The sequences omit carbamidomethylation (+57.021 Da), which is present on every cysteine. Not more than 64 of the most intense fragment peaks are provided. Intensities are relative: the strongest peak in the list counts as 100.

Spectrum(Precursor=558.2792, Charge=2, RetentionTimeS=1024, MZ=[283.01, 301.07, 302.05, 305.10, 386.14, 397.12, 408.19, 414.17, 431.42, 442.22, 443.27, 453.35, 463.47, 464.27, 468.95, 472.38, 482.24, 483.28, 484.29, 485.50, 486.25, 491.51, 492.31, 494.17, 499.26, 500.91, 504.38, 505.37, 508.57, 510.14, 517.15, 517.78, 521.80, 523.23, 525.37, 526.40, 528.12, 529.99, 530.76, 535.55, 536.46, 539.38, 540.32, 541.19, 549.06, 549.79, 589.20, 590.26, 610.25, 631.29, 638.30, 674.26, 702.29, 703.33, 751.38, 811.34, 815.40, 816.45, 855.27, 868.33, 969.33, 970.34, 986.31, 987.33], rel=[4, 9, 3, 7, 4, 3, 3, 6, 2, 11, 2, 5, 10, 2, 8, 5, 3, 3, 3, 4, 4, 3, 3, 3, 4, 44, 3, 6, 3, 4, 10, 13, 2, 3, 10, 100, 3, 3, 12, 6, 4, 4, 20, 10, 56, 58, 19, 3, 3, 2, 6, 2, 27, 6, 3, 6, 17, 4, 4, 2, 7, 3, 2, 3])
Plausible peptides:
1) DGQLLM(ox)HGTK	confident, 99%
Mods: oxidation on M6; Mass error: -0.2 ppm; Intensity explained: 41%; Bond coverage: 8 of 9; Neutral mass: 1114.544 Da; Residues whose order the peaks leave open: G2-Q3
Assignments: 305.10 y3 | 442.22 y4 | 589.20 y5 | 702.29 y6 | 815.40 y7 | 500.91 y9^2 | 301.07 b3 | 414.17 b4 | 674.26 b6 | 811.34 b7 | 868.33 b8 | 969.33 b9 | 283.01 b3-18 | 397.12 b4-17 | 510.14 b5-17 | 386.14 a4 | 499.26 a5 | 549.06 precursor-18^2 | 443.27 y4 13C | 590.26 y5 13C | 703.33 y6 13C | 816.45 y7 13C | 970.34 b9 13C

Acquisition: Instrument: Orbitrap Fusion ETD, CID. Fragment masses are of low resolution, good to about 0.5 m/z. Source: synthetic peptides.